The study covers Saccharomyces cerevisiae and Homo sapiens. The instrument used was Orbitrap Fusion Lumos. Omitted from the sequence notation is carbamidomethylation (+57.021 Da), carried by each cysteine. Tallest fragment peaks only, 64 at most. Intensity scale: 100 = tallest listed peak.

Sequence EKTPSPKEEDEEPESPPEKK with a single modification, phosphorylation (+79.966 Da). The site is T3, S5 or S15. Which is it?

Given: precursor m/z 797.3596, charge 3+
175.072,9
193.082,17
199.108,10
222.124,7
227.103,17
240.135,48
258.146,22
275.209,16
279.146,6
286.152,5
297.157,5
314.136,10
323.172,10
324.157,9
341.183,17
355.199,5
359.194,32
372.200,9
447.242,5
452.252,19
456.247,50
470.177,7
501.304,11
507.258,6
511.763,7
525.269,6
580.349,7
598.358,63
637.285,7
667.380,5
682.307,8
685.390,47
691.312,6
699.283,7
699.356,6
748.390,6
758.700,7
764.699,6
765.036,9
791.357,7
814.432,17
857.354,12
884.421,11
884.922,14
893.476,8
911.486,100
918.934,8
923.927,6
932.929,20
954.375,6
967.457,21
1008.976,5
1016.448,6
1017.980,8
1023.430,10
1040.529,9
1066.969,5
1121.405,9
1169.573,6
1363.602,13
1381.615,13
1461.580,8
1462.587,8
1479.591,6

The ion evidence from b3 at 359.194 and y17++ at 1016.448 matches a modified S5 and not a modification on T3. A modification at S5 accounts for y6 at 685.390, y7 at 814.432 and y8 at 911.486, whereas one at S15 does not. Answer: S5 (EKTPS[+79.9663]PKEEDEEPESPPEKK).

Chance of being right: 0.98
Annotated peaks:
mz,ion
199.108,internal TP
227.103,internal EP
240.135,b2-H2O
258.146,b2
275.209,y2
314.136,internal PES
324.157,internal PPE
341.183,b3-H2O
355.199,internal PKE
359.194,b3
447.242,y8-H2O++
452.252,internal PPEK
456.247,b4
501.304,y4
511.763,y9-H2O++
525.269,b5-H3PO4
580.349,y5-H2O
598.358,y5
637.285,internal PESPPE
667.380,y6-H2O
685.390,y6
691.312,b12-H3PO4++
764.699,p-H3PO4+++
765.036,p-H3PO4+++ 13C
791.357,p-H2O+++
814.432,y7
884.421,y15++
884.922,y15++ 13C
893.476,y8-H2O
911.486,y8
918.934,y16-H3PO4++
967.457,y17-H3PO4++
1016.448,y17++
1017.980,y18-H3PO4++
1040.529,y9
1066.969,y18++
1169.573,y10
1381.615,b12-H3PO4
1461.580,b12-H2O
1462.587,b12-H2O 13C
1479.591,b12